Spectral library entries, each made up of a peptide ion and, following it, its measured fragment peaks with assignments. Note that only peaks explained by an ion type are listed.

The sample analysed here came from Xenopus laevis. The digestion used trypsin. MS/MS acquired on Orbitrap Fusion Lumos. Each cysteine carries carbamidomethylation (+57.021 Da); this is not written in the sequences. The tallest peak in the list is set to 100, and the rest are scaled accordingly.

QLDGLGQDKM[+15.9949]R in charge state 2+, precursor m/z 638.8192
<pre>
630.310 <100.0> prec-NH3²⁺,
629.815 <56.2> prec-H2O²⁺,
214.155 <43.0> a2,
750.357 <34.3> y6,
686.358 <30.3> y6-CH4SO,
1035.486 <28.6> y9,
397.172 <24.8> b4-NH3,
971.489 <23.5> y9-CH4SO,
460.735 <21.0> y8²⁺,
606.821 <18.4> prec-CH4SO²⁺,
225.124 <17.8> b2-NH3,
920.461 <15.8> y8,
242.150 <14.7> b2,
450.249 <14.0> y3,
175.119 <11.6> y1,
339.167 <11.6> b3-H2O,
856.464 <11.5> y8-CH4SO,
518.249 <11.0> y9²⁺,
386.251 <10.2> y3-CH4SO,
428.736 <8.9> y8-CH4SO²⁺,
340.151 <8.7> b3-NH3,
224.140 <8.7> b2-H2O,
565.276 <8.4> y4,
414.199 <7.2> b4,
574.791 <7.0> y10²⁺,
375.682 <6.9> y6²⁺,
357.178 <6.2> b3,
101.071 <6.0> a1,
486.250 <5.3> y9-CH4SO²⁺,
322.155 <4.8> y2,
510.258 <4.8> b5-NH3,
809.380 <4.7> b8-H2O,
693.335 <4.6> y5
</pre>
ID confidence: 99%

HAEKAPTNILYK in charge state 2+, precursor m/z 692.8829
<pre>
209.103 <100.0> b2,
310.176 <66.1> y2,
110.071 <52.7> imm H,
320.136 <43.2> b3-H2O,
919.521 <38.8> y8,
848.477 <37.4> y7,
1176.672 <35.8> y10,
147.112 <32.2> y1,
683.866 <31.5> prec-H2O²⁺,
684.359 <30.7> prec-NH3²⁺,
338.145 <26.6> b3,
129.102 <25.2> y1-H2O,
1047.625 <25.1> y9,
1075.571 <24.9> b10,
181.108 <24.4> a2,
423.264 <21.2> y3,
519.265 <20.9> b5-H2O
</pre>
ID confidence: 99%